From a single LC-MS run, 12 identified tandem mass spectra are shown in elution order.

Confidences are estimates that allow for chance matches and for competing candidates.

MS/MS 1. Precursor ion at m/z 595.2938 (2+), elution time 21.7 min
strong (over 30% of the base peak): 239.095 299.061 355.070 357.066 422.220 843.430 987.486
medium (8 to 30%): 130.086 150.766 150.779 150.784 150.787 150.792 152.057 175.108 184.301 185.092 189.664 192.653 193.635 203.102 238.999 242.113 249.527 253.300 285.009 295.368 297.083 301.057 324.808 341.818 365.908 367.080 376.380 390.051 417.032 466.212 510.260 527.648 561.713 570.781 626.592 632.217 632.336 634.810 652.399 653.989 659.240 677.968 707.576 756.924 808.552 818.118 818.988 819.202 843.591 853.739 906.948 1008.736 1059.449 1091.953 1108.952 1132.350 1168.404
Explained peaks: 632.336 is y5, 843.430 is y7, 422.220 is y7++, 987.486 is y9, 203.102 is b2, 185.092 is b2-H2O, 242.113 is b3-H2O, 175.108 is a2
Candidates, best first:
* TTGSPNSQIER - 90%
Chemical formula: C47H80N16O20
Source protein: acylphosphatase (CHLRE_12g541850v5, A0A2K3D6U7)
Position in protein: 67-77

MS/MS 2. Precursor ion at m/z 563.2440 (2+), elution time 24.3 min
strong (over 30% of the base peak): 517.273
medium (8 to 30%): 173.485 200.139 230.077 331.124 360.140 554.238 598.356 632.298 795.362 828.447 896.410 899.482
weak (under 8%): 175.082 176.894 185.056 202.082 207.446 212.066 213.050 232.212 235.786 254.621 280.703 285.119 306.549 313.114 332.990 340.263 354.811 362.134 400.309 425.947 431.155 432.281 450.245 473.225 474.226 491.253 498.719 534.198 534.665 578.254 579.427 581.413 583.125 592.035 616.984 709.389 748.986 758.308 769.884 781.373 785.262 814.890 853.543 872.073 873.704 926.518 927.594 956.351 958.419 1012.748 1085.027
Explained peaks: 517.273 is y5, 632.298 is y6, 795.362 is y7, 896.410 is y8, 230.077 is b2, 331.124 is b3, 212.066 is b2-H2O, 213.050 is b2-NH3, 313.114 is b3-H2O, 202.082 is a2, 554.238 is precursor-H2O++
Candidates, best first:
* DNTYDPSTGR - 90%
Chemical formula: C45H68N14O20
Source protein: 1,4-alpha-glucan branching enzyme (CHLRE_06g270100v5, A0A2K3DNA7)
Position in protein: 683-692

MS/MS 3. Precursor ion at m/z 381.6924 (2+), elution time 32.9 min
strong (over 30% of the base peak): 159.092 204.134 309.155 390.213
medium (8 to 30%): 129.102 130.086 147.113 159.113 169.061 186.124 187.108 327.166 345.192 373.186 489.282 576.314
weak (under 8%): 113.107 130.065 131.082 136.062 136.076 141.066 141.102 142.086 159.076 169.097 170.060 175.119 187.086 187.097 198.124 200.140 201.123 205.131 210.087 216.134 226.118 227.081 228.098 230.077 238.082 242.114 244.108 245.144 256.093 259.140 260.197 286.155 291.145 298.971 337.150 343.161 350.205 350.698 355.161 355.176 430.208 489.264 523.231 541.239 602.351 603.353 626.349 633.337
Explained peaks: 147.113 is y1, 204.134 is y2, 390.213 is y3, 489.282 is y4, 245.144 is y4++, 576.314 is y5, 633.337 is y6, 129.102 is y1-H2O, 130.086 is y1-NH3, 186.124 is y2-H2O, 187.108 is y2-NH3, 169.061 is b2-H2O, 256.093 is b3-H2O, 355.161 is b4-H2O, 541.239 is b5-H2O, 159.076 is a2, 244.108 is internal WG, 286.155 is internal VW, 355.176 is internal SVW-H2O, 373.186 is internal SVW, 430.208 is internal GSVW, 159.092 is imm. W
Candidates, best first:
* EGSVWGK - 99%
Chemical formula: C34H51N9O11
Source protein: Asparagine synthetase [glutamine-hydrolyzing] (CHLRE_01g004300v5, A8JG07)
Position in protein: 262-268

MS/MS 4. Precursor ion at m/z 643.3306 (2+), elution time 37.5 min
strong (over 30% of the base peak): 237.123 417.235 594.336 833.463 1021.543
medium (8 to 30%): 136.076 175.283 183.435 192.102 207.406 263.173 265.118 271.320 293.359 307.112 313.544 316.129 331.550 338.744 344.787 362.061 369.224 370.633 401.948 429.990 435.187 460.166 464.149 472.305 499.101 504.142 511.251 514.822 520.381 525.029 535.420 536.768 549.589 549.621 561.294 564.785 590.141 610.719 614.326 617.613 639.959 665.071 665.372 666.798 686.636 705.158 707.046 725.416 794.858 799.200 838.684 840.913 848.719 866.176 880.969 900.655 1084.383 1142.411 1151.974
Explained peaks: 369.224 is y3, 594.336 is y6, 665.372 is y7, 833.463 is y9, 417.235 is y9++, 1021.543 is y11, 265.118 is b2, 435.187 is b4-H2O, 237.123 is a2, 136.076 is imm. Y
Candidates, best first:
* YTSTPAAPGAPPR - 90%
Chemical formula: C57H88N16O18
Source protein: anthranilate synthase (CHLRE_06g306601v5, A0A2K3DRC8)
Position in protein: 562-574

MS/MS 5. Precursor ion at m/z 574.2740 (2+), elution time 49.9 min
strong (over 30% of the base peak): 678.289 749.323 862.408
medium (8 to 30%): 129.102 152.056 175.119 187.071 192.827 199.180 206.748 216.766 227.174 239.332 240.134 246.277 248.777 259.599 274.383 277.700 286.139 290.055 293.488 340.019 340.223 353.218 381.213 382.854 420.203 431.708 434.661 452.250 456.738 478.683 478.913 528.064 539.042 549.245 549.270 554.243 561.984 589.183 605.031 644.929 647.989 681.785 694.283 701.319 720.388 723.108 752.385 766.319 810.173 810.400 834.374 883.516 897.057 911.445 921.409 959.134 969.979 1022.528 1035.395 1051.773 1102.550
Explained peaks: 175.119 is y1, 420.203 is y3, 549.245 is y4, 678.289 is y5, 749.323 is y6, 862.408 is y7, 431.708 is y7++, 187.071 is b2, 286.139 is b3, 381.213 is b4-H2O, 452.250 is b5-H2O
Candidates, best first:
* EGVLAEENMR - 99%
Chemical formula: C46H78N14O18S
Source protein: Elongation factor Tu, chloroplastic (CHLRE_12g516200v5, A8JHX9)
Position in protein: 676-685

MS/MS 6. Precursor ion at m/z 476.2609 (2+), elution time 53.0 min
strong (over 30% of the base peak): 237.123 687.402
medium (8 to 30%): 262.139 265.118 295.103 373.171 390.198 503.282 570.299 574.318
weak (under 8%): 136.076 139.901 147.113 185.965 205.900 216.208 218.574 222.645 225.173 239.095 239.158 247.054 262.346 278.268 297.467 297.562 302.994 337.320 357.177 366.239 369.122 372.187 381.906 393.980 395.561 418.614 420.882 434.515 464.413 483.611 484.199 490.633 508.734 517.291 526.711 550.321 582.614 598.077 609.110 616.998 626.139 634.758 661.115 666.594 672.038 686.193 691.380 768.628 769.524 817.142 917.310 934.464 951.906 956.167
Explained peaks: 147.113 is y1, 262.139 is y2, 390.198 is y3, 503.282 is y4, 574.318 is y5, 687.402 is y6, 265.118 is b2, 372.187 is y3-H2O, 373.171 is y3-NH3, 237.123 is a2, 357.177 is internal LQD, 136.076 is imm. Y
Candidates, best first:
* TYLALQDK - 99%
Chemical formula: C43H70N10O14
Source protein: Short-chain dehydrogenase/reductase (CHLRE_16g675450v5, A0A2K3CVF2)
Position in protein: 106-113

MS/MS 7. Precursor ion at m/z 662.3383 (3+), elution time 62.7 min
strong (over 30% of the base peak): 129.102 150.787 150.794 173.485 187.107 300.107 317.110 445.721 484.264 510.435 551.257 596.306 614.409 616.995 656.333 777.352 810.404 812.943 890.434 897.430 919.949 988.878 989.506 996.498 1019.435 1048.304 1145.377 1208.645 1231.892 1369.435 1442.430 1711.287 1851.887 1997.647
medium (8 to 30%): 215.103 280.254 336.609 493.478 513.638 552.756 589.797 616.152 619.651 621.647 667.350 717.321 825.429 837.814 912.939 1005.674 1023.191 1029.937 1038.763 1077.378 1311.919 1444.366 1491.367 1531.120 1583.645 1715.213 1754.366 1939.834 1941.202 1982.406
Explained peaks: 810.404 is y6, 897.430 is y7, 996.498 is y8, 1208.645 is y10, 619.651 is y16+++, 551.257 is b6, 777.352 is b8, 890.434 is b9, 445.721 is b9++, 989.506 is b10, 919.949 is b17++, 129.102 is y1-H2O, 656.333 is precursor-H2O+++
Candidates, best first:
* AGAHDVPEIVVSYKNEEK - 90%
Chemical formula: C87H137N23O30

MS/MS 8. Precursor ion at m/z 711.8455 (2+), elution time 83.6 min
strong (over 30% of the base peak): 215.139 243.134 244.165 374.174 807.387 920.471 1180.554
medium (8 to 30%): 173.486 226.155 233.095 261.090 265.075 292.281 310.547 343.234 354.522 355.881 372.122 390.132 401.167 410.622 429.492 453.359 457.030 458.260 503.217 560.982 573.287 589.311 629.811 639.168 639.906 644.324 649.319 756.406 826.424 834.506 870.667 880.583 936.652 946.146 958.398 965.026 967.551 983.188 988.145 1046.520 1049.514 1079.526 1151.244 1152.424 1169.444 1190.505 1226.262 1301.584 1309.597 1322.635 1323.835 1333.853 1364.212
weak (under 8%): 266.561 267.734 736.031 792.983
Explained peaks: 244.165 is y2, 343.234 is y3, 458.260 is y4, 573.287 is y5, 644.324 is y6, 807.387 is y7, 920.471 is y8, 1049.514 is y9, 1180.554 is y10, 1309.597 is y11, 243.134 is b2, 374.174 is b3, 503.217 is b4, 226.155 is y2-H2O, 215.139 is a2, 233.095 is internal EM-CO, 261.090 is internal EM, 372.122 is internal EME-H2O, 390.132 is internal EME, 401.167 is internal ADDV
Candidates, best first:
* IEMELYADDVPK - 99%
Chemical formula: C63H99N13O22S

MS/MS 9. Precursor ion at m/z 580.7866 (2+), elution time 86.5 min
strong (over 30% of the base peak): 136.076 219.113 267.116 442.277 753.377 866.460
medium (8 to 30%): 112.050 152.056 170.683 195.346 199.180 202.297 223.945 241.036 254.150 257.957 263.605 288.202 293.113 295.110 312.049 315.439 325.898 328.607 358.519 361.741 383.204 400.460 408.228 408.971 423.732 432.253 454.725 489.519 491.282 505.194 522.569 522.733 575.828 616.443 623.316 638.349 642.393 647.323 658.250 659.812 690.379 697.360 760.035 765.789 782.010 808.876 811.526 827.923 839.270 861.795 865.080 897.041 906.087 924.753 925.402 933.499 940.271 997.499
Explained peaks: 491.282 is y5, 638.349 is y6, 753.377 is y7, 866.460 is y8, 997.499 is y9, 295.110 is b2, 267.116 is a2, 136.076 is imm. Y
Candidates, best first:
* YMLDFGTVSK - 99%
Chemical formula: C53H81N11O16S
Source protein: Ubiquitin-like modifier-activating enzyme 5 (CHLRE_13g582350v5, A0A2K3D0H6)
Position in protein: 332-341

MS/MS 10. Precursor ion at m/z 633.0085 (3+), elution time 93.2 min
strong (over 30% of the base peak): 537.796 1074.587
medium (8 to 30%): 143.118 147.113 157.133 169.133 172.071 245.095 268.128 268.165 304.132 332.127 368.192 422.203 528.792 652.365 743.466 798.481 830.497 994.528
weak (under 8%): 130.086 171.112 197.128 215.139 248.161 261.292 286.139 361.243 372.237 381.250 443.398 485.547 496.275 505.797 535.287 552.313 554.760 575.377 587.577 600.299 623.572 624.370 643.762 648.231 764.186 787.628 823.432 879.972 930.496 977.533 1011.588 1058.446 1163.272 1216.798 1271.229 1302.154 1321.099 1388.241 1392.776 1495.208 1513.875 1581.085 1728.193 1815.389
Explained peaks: 147.113 is y1, 248.161 is y2, 361.243 is y3, 575.377 is y5, 743.466 is y7, 372.237 is y7++, 830.497 is y8, 977.533 is y9, 1074.587 is y10, 537.796 is y10++, 172.071 is b2, 368.192 is b4, 552.313 is b6, 823.432 is b9, 130.086 is y1-NH3, 505.797 is y10-CH4SO++, 528.792 is y10-H2O++, 422.203 is b5-NH3, 535.287 is b6-NH3, 143.118 is internal VA-CO, 169.133 is internal PV-CO, 171.112 is internal VA, 197.128 is internal PV, 215.139 is internal TI, 245.095 is internal PM[Oxidation], 268.165 is internal PVA, 286.139 is internal IDG, 332.127 is internal PM[Oxidation]S, 381.250 is internal PVAI, 496.275 is internal PVAID
Candidates, best first:
* GNPVAIDGVPM[Oxidation]SPATILTK - 99%
Chemical formula: C83H141N21O27S
Source protein: argininosuccinate synthase (CHLRE_09g416050v5, A8J506)
Position in protein: 265-283

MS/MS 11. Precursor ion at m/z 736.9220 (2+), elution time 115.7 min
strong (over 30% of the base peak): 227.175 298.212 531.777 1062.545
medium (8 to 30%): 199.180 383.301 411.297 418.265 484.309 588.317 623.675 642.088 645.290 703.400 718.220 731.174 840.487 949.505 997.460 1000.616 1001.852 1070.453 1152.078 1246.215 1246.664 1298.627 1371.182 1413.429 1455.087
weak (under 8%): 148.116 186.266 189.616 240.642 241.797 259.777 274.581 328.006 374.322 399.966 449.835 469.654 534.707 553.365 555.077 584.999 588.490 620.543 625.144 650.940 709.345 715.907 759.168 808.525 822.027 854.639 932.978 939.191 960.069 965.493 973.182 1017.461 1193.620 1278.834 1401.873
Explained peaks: 418.265 is y4, 703.400 is y7, 965.493 is y9, 1062.545 is y10, 531.777 is y10++, 588.317 is y11++, 1246.664 is y12, 227.175 is b2, 298.212 is b3, 411.297 is b4, 199.180 is a2, 383.301 is a4, 645.290 is internal PDFVDA
Candidates, best first:
* LLALPDFVDASLAK - 90%
Chemical formula: C69H113N15O20

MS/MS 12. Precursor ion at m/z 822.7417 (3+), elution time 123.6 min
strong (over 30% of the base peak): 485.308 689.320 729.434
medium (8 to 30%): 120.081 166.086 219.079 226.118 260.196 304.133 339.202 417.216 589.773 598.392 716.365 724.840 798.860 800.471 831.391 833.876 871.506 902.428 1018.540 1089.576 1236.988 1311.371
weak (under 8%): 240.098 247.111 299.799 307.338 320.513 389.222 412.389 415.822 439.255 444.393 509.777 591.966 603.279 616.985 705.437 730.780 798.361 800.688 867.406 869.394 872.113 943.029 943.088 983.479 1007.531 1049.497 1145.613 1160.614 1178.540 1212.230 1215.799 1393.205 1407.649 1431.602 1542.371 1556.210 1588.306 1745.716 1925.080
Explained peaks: 260.196 is y2, 485.308 is y4, 598.392 is y5, 729.434 is y6, 800.471 is y7, 871.506 is y8, 1018.540 is y9, 509.777 is y9++, 1089.576 is y10, 1160.614 is y11, 247.111 is b2, 304.133 is b3, 417.216 is b4, 603.279 is b6, 716.365 is b7, 831.391 is b8, 902.428 is b9, 1049.497 is b10, 1178.540 is b11, 389.222 is a4, 219.079 is internal AM[Oxidation], 226.118 is internal PQ, 339.202 is internal LPQ, 120.081 is imm. F
Candidates, best first:
* VM[Oxidation]GLGELDAFEQAAM[Oxidation]AAMLPQLK - 99%
Chemical formula: C107H176N26O34S3
Source protein: malate dehydrogenase (MDH2, P93106)
Position in protein: 315-337

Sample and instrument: Sample species: Chlamydomonas reinhardtii. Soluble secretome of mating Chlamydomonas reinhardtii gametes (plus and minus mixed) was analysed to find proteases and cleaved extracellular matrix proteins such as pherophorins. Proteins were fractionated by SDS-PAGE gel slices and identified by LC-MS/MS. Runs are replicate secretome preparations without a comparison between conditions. Conditions of this sample: material: soluble secretome of mating gametes; extract: SDS-PAGE gel slice, tryptic digest. Digestion protease: trypsin. Measurements were performed with Orbitrap Fusion as the instrument.